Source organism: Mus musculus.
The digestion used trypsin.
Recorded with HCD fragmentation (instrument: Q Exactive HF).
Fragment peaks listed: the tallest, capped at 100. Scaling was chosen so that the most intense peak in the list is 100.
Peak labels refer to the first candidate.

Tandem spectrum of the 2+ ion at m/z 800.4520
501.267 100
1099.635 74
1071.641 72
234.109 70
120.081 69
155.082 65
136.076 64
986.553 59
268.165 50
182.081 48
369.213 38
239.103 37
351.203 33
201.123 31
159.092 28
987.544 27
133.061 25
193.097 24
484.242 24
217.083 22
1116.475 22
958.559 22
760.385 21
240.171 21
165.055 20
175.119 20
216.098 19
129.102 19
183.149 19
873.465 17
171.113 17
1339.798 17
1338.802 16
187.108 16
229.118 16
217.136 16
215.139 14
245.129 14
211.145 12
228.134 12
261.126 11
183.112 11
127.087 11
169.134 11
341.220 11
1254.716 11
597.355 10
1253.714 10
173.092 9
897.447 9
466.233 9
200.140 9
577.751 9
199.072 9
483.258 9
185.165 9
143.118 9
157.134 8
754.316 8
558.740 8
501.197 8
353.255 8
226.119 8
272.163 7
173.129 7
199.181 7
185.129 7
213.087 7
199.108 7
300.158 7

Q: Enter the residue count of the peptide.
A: Peptide length = 14 residues.

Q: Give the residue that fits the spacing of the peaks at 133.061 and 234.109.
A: The match is threonine (T): gap 101.048, residue mass 101.048.

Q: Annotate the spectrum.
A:
imm. F	120.08
y1	133.06
y2-H2O	216.10
y2-NH3	217.08
y2	234.11
int(IPG)	268.17
int(GIT)	272.16
int(PGIT)	369.21
y5-H2O	483.26
y5-NH3	484.24
y5	501.27
b6	760.39
b7	873.47
a8	958.56
b8	986.55
a9	1071.64
b9	1099.64
b11	1253.71
b11 13C	1254.72

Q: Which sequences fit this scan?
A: RVPFMELIIPGITN
ID confidence: 0.99

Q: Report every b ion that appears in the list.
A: b6, b7, b8, b9 and b11.

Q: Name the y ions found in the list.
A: y1, y2 and y5.